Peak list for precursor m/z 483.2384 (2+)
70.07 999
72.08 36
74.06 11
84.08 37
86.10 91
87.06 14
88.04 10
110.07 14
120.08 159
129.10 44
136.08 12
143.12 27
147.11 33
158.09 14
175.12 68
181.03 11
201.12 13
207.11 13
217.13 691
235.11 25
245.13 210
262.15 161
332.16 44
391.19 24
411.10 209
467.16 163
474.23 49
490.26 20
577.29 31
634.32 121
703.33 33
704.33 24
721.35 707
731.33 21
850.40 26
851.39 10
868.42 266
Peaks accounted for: 175.12 = y_1 +R, 262.15 = y_2 +S, 391.19 = y_3 +E, 490.26 = y_4 +V, 577.29 = y_5 +S, 634.32 = y_6 +G, 721.35 = y_7 +S, 868.42 = y_8 +F, 245.13 = b_2 +PF, 332.16 = b_3 +S, 704.33 = b_7, 158.09 = y_1-NH3, 703.33 = y_7-H2O, 850.40 = y_8-H2O, 851.39 = y_8-NH3, 217.13 = a_2, 474.23 = p-H2O(2+), 207.11 = internal FS-CO, 235.11 = internal FS, 70.07 = P immonium, 72.08 = V immonium, 120.08 = F immonium
Interpretation: PFSGSVESR
Est. probability: 99%
Modifications: none | Chemical formula: C41H64N12O15 | Calculated mass: 964.4614 Da | Explained intensity: 84% | Source protein: Large ribosomal subunit assembly factor BipA (bipA, O25225) | Location: 472-480 | Precursor neutral mass: 964.462 Da | Residues the ladder does not order: none

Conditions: Conditions of this sample: organism: Helicobacter pylori. Proteolysis was carried out with trypsin.